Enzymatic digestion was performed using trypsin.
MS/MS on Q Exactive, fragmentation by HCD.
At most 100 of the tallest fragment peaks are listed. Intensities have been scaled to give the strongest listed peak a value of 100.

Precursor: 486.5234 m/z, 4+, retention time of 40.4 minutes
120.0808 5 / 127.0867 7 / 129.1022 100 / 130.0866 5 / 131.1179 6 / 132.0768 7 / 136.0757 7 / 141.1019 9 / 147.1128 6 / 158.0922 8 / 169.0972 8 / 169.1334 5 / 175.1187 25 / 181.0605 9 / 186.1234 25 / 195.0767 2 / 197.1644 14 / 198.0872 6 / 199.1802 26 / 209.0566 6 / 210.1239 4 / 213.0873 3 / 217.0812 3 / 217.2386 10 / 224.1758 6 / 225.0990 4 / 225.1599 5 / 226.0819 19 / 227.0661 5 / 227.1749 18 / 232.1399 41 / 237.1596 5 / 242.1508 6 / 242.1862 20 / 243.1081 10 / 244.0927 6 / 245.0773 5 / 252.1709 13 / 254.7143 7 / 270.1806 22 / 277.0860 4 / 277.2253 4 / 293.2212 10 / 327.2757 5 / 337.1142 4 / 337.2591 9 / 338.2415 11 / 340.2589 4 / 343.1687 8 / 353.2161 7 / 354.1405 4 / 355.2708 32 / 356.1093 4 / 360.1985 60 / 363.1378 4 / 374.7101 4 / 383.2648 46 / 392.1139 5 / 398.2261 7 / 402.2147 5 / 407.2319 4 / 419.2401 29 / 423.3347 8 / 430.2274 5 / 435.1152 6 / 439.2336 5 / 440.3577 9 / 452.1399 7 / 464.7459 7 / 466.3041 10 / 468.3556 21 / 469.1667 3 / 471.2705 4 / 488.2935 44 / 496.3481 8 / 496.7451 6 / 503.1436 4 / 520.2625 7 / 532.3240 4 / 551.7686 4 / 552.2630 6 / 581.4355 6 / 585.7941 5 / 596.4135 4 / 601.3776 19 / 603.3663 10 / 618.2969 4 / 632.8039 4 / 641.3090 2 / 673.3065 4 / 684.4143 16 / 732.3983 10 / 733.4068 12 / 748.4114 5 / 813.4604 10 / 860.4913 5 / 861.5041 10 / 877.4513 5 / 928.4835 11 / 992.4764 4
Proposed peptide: IKLLIQNQDEM[Oxidation]IKQGR
How sure: near certain
Formula: C83H147N25O26S
Precursor neutral mass: 1942.064 Da
What each peak is: [(360.1985, "y3"), (488.2935, "y4"), (232.1399, "y2"), (355.2708, "b3"), (175.1187, "y1"), (468.3556, "b4"), (242.1862, "b2"), (601.3776, "y5"), (684.4143, "y6-CH4SO"), (338.2415, "b3-NH3"), (928.4835, "y8-CH4SO"), (813.4604, "y7-CH4SO"), (440.3577, "a4"), (337.2591, "b3-H2O"), (343.1687, "y3-NH3"), (158.0922, "y1-NH3"), (464.7459, "y8-CH4SO²⁺"), (496.7451, "y8²⁺"), (224.1758, "b2-H2O"), (552.2630, "y9-NH3²⁺"), (581.4355, "b5"), (430.2274, "y7-H2O²⁺"), (225.1599, "b2-NH3"), (327.2757, "a3"), (439.2336, "y7²⁺"), (392.1139, "internal-DEM[Oxidation]"), (877.4513, "y7"), (169.1334, "b3-H2O²⁺"), (748.4114, "y6"), (407.2319, "y7-CH4SO²⁺"), (471.2705, "y4-NH3"), (992.4764, "y8"), (551.7686, "y9-H2O²⁺"), (340.2589, "internal-LLI"), (673.3065, "y11-NH3²⁺"), (374.7101, "y6²⁺")]